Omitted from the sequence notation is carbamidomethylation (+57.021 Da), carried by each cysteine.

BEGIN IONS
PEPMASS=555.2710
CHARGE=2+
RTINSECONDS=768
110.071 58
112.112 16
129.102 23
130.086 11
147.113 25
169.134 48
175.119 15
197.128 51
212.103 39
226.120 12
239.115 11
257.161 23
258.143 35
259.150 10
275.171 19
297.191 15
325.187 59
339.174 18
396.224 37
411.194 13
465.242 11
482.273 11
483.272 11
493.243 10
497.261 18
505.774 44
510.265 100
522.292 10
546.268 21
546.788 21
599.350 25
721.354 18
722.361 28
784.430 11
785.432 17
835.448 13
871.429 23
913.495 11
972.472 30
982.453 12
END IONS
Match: HTEAVAYYR
Confidence: 90%
Elemental formula: C50H72N14O15
Monoisotopic mass: 1108.5302 Da
Intensity explained: 16%
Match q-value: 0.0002
Species: Bos taurus
Residues whose order the peaks leave open: E3-Y8
Peak assignments:
ion	m/z
Imm-H	110.07
y1	175.12
b2	239.12
precursor-18(2+)	546.27
y7	871.43
y8	972.47

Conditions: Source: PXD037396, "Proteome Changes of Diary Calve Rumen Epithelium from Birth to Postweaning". Organism(s): Bos taurus. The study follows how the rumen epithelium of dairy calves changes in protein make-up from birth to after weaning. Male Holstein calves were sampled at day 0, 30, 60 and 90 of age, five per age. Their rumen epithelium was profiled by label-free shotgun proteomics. Conditions of this sample: strain: Holstein; material: rumen epithelium. The proteins underwent trypsin digestion. Acquired on Q Exactive HF with HCD.